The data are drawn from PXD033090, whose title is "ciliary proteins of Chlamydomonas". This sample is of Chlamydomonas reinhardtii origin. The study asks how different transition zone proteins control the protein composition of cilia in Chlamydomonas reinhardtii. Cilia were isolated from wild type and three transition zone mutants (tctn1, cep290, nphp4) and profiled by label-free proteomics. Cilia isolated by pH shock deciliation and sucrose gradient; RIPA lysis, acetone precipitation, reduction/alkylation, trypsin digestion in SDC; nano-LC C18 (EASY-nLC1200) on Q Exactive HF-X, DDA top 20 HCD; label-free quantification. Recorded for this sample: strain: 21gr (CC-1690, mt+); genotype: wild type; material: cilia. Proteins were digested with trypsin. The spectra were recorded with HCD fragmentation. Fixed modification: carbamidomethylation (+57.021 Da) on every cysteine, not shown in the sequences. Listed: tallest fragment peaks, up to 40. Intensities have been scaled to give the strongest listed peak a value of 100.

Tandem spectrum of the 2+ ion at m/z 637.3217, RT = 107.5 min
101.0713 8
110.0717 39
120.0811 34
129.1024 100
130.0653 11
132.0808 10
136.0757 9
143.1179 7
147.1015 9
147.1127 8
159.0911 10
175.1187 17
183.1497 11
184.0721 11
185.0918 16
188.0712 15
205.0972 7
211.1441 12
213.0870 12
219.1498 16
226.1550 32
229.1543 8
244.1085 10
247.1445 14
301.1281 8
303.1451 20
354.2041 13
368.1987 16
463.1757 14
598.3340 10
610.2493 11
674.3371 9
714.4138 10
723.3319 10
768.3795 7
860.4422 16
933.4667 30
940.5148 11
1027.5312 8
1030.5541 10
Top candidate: DPKPLIFCHF
Confidence: confident, 99%
PTMs: only the fixed ones | Theoretical neutral mass: 1272.6325 Da | Share of listed intensity explained: 30% | Precursor neutral mass: 1272.629 Da | Termini: one end was not made by the enzyme | Residues whose order the peaks leave open: D1-P2, P4-L5, H9-F10
Fragment ions: {"Imm-H": 110.0717, "Imm-F": 120.0811, "a(2)+": 185.0918, "b(2)+": 213.0870, "y(2)+": 303.1451, "y(3)+": 463.1757, "y(4)+": 610.2493, "y(5)+": 723.3319, "y(7)+": 933.4667}